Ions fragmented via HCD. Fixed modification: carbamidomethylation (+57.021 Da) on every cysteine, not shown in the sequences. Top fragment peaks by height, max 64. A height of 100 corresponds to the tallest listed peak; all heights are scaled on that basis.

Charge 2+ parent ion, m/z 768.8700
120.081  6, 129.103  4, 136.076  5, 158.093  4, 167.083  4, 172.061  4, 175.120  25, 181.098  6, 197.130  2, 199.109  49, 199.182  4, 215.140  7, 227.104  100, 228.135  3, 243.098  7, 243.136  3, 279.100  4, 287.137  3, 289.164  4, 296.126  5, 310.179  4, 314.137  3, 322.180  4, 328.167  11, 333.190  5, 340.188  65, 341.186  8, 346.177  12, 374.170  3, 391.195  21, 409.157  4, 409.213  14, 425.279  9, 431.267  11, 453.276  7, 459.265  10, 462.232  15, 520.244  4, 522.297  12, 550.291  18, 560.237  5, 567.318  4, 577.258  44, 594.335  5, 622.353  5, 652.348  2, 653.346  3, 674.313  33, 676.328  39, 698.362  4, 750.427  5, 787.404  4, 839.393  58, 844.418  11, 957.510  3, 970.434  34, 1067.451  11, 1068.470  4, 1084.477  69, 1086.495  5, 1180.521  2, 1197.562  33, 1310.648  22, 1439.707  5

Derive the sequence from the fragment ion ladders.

The precursor ion (m/z 768.8700, charge 2+) has a neutral mass of 1535.725 Da.

Reading the y ions from the C-terminus, with water plus a proton (19.018) as the start:
y1 175.120: +156.102 = R
y3 391.195: +216.075 = a gap that could be D + T, or E + S
y4 520.244: +129.049 = E
y5 577.258: +57.014 = G
y6 676.328: +99.070 = V
y7 839.393: +163.065 = Y
y8 970.434: +131.041 = M
y9 1084.477: +114.043 = N
y10 1197.562: +113.085 = L/I
y11 1310.648: +113.086 = L/I
Remainder from the last y ion to MH+: 226.08 = a gap that could be E + P

Beginning at a proton (1.007), read the b ions from the N-terminus:
b2 227.104: +226.097 = a gap that could be E + P
b3 340.188: +113.084 = L/I
b4 453.276: +113.088 = L/I
b5 567.318: +114.042 = N
b6 698.362: +131.044 = M

That gives <gap 226.097>LLNMYVGE<gap 216.075>R; these steps do not settle the rest. Leu and Ile weigh the same, so both are written L.

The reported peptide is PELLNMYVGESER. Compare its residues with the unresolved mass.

Gap 226.097 -> PE (226.095)
Gap 216.075 -> SE (216.075)
Whole peptide: calculated 1535.729 Da, measured 1535.725.

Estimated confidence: very likely, 90%
Ions assigned:
  136.076 immonium Y
  158.093 y1-NH3
  175.120 y1
  199.109 a2
  215.140 internal EL-CO
  227.104 b2
  228.135 internal LN
  243.136 internal EL
  287.137 y2-NH3
  322.180 b3-H2O
  340.188 b3
  374.170 y3-NH3
  391.195 y3
  409.157 internal NMY
  425.279 a4
  453.276 b4
  520.244 y4
  550.291 b5-NH3
  560.237 y5-NH3
  567.318 b5
  577.258 y5
  676.328 y6
  698.362 b6
  839.393 y7
  970.434 y8
  1067.451 y9-NH3
  1084.477 y9
  1197.562 y10
  1310.648 y11